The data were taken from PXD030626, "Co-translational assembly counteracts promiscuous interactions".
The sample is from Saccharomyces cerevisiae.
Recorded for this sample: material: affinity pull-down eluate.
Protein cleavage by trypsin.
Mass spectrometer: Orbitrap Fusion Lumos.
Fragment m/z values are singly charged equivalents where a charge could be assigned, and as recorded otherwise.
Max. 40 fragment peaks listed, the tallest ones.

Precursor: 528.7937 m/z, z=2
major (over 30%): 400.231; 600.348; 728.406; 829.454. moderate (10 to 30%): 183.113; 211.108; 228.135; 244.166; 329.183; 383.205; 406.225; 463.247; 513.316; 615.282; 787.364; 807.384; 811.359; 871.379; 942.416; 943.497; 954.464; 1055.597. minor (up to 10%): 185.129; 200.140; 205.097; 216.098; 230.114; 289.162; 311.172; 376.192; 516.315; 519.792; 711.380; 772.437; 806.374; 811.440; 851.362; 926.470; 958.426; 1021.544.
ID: LNTQSLPQR
Conf.: 0.99
Lower-ranked matches: nothing close
Mods: none; Elemental formula: C44H77N15O15; Calculated mass: 1055.5724 Da; Cleavages seen: 6 of 8; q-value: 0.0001; Protein match: Serine/threonine-protein kinase AKL1 (AKL1, P38080); Organism: Saccharomyces cerevisiae; Precursor neutral mass: 1055.573 Da
Fragment annotation: 200.14 is a2, 211.11 is b2-NH3, 216.10 is internal NT, 228.14 is b2, 230.11 is internal TQ, 311.17 is b3-H2O, 329.18 is b3, 383.21 is y3-NH3, 400.23 is y3, 406.23 is y7-H2O++, 463.25 is y8-H2O++, 513.32 is y4, 519.79 is precursor-H2O++, 600.35 is y5, 711.38 is y6-NH3, 728.41 is y6, 811.44 is y7-H2O, 829.45 is y7, 926.47 is y8-NH3, 943.50 is y8